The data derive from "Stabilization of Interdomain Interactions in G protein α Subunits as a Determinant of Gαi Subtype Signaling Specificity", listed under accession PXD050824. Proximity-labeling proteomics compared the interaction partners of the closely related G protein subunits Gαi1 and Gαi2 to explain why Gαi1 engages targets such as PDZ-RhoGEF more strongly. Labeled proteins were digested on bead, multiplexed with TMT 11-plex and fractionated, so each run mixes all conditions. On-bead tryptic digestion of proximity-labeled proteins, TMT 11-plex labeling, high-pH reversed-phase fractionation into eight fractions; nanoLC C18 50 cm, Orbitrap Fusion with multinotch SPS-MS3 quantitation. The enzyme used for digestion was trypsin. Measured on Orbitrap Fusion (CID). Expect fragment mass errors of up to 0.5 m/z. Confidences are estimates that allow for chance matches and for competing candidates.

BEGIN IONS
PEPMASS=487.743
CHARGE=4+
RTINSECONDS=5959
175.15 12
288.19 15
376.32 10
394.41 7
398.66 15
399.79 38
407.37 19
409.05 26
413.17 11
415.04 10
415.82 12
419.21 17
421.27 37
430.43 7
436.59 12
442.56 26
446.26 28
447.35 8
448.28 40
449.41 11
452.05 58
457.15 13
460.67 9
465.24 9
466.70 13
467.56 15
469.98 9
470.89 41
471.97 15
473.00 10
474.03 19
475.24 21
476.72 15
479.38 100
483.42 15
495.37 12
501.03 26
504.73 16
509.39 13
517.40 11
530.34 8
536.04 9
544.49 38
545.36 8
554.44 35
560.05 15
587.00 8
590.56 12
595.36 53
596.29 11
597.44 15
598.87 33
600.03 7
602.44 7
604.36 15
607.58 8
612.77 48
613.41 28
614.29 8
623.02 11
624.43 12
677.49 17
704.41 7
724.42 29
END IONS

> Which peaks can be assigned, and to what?
b9+++ 452.05 | y4 595.36 | b8++ 612.77 | b6++ 470.89 | y3 448.28 | b7++ 544.49 | b5++ 421.27 | y8++ 554.44 | y5 724.42 | b9++ 677.49 | y7++ 504.73 | y2 288.19 | p-H2O++++ 483.42 | y1 175.15 | y9++ 623.02 | y4 M+1 596.29 | y3 M+1 449.41 | b4 704.41 | b2 430.43

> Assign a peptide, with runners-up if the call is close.
[TMT6plex]-LSC[Carbamidomethyl]NHVFHEFC[Carbamidomethyl]IR
Assignment confidence: almost certain

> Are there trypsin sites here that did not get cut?
Zero missed sites.

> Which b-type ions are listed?
b2, b4, b5, b6, b7, b8 and b9.

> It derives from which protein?
E3 ubiquitin ligase RNF121 (RNF121, Q9H920), residues 249 to 261; number of other genes with the same peptide: 1.